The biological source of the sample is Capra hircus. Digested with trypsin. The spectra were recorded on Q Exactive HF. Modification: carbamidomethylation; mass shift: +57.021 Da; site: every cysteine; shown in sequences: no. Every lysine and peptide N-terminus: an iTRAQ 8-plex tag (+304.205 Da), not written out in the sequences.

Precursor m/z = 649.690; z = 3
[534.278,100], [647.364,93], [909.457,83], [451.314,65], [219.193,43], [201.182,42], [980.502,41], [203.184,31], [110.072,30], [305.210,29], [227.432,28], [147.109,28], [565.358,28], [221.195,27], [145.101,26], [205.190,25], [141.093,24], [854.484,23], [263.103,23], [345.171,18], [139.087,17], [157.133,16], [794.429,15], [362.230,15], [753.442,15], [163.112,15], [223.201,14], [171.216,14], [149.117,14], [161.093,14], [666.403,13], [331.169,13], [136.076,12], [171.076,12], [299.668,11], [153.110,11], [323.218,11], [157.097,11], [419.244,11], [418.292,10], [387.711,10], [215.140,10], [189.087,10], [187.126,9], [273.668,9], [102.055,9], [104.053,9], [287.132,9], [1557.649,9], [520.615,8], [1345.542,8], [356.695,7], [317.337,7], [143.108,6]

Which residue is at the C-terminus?
It is lysine (K).

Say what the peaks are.
y_1 = 451.314, y_2 = 565.358, y_3 = 666.403, y_4 = 753.442, y_5 = 854.484, b_1 = 362.230, b_3 = 534.278, b_4 = 647.364, b_5 = 794.429, b_6 = 909.457, b_7 = 980.502, internal TS-CO = 161.093, internal TS-H2O = 171.076, internal TS = 189.087, internal IT = 215.140, internal FD = 263.103, cleaved tag = 305.210

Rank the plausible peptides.
GGDLFDAITSTNK
Est. probability: 99%

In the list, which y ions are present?
y1, y2, y3, y4 and y5.

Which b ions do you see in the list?
b1, b3, b4, b5, b6 and b7.